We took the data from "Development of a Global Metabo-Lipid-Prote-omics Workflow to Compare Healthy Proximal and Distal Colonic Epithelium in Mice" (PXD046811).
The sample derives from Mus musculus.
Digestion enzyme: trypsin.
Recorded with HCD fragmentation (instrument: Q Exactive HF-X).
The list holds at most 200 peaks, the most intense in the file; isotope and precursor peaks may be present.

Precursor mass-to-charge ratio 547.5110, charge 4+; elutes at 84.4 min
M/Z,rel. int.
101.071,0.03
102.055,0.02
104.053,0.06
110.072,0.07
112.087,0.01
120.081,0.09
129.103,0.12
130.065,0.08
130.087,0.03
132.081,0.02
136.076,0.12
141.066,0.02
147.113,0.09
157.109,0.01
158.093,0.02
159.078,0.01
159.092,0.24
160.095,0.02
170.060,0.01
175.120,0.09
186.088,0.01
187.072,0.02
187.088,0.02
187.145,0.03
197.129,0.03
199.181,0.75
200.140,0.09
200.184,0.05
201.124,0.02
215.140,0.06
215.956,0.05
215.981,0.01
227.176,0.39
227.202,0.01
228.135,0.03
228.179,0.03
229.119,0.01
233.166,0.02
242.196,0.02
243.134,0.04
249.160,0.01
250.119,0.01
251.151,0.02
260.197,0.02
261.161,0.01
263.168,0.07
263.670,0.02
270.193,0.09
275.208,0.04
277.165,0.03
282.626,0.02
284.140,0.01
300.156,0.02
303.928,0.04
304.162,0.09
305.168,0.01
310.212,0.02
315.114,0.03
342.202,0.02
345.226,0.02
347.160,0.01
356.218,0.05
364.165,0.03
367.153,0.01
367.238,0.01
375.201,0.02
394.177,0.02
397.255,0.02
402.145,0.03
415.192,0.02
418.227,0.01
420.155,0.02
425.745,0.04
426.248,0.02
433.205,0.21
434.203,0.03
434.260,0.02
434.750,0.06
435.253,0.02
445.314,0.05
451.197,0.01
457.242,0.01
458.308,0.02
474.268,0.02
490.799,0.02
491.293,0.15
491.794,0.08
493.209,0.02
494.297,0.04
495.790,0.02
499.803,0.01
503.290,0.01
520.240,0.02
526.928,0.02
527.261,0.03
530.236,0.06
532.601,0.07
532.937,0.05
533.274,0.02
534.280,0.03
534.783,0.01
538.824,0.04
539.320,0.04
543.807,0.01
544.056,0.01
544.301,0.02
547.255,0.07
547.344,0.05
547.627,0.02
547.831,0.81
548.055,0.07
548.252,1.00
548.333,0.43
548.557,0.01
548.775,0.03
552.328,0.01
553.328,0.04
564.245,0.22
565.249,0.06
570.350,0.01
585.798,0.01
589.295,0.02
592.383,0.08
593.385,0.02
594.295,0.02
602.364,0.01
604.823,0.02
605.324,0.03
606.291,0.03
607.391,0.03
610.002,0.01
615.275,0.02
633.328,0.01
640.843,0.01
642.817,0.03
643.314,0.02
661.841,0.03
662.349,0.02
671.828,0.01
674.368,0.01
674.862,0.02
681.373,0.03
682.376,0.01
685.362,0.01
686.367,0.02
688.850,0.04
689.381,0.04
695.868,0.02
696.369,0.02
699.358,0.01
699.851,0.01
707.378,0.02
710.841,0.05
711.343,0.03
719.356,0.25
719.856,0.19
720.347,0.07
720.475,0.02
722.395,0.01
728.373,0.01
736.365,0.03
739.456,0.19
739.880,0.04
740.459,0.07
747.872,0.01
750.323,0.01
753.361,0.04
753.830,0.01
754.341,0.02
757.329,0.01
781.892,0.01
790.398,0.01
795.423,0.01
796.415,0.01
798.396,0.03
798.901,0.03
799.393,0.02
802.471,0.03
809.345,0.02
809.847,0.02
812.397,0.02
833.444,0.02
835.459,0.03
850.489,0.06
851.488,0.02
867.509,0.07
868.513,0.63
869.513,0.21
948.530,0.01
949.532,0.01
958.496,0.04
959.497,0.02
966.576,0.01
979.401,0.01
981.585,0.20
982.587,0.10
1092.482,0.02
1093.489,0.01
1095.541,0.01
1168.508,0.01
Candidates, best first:
- RIPWQNYHLNDWMEER (very strong, 99%)
Modified residues: none
Formula: C98H139N29O27S
Precursor mass error: +1.5 ppm
Intensity explained: 21%
Measured neutral mass: 2186.015 Da
Peak identities:
719.356 → b11++
159.092 → imm W
564.245 → y4
433.205 → y3
719.856 → b11++ isotope
136.076 → imm Y
270.193 → b2
304.162 → y2
175.120 → y1
110.072 → imm H
104.053 → imm M
565.249 → y4 isotope
710.841 → b11-NH3++
553.328 → b4
958.496 → b7
711.343 → b11-NH3++ isotope
277.165 → b4++
661.841 → b10++
605.324 → b9++ isotope
101.071 → imm Q
415.192 → y3-H2O
160.095 → imm W isotope
604.823 → b9++
812.397 → b12++
809.345 → y12-NH3++
282.626 → y4++
242.196 → a2
1092.482 → y8
615.275 → y9++
959.497 → b7 isotope
809.847 → y12-NH3++ isotope
102.055 → imm E
158.093 → y1-NH3
979.401 → y7
750.323 → y5
1093.489 → y8 isotope
753.830 → y11++
305.168 → y2 isotope
1095.541 → b8
367.153 → y5-NH3++
795.423 → b6
157.109 → y1-H2O
112.087 → imm R-NH3
Likely interfering peptide: ILEFFGLKK/2 at m/z 547.84, with y1 147.113, b2 227.176, y2 275.208, b3 356.218, y4 445.314, b4 503.290, y5 592.383, b6 707.378, y6 739.456